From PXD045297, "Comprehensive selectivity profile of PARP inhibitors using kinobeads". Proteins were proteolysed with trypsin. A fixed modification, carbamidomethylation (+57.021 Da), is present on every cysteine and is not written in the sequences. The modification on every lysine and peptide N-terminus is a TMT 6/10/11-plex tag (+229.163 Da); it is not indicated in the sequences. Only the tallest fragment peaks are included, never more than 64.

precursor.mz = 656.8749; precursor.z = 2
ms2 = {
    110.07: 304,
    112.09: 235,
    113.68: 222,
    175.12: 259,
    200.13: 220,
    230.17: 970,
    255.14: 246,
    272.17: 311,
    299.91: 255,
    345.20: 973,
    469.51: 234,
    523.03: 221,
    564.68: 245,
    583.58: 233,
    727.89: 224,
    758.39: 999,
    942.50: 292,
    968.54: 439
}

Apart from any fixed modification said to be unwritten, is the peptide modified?
No, there is none to report.

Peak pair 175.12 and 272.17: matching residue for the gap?
The step is 97.05; proline (P) has residue mass 97.05 and matches it.

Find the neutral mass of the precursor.
The expression (m/z − 1.00728) × 2 evaluates to 1311.735 Da.

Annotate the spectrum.
m/z 175.12: y(1) +R
m/z 272.17: y(2) +P
m/z 968.54: y(9)
m/z 345.20: b(1) +D
m/z 758.39: b(5)
m/z 942.50: b(7) +IA
m/z 255.14: y(2)-NH3
m/z 112.09: immonium R-NH3
m/z 230.17: tag ion

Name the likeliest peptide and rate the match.
DVGEQIAVPR [0.99]

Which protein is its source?
Cytoplasmic dynein 1 intermediate chain 2 (DYNC1I2, Q13409), residues 598 to 607.

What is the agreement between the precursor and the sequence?
With a calculated m/z of 656.8748, the error comes to +0.2 ppm.

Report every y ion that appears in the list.
y1, y2 and y9.

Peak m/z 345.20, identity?
For m/z 345.20, the assignment is b(1): the first residue (D), charge 1+.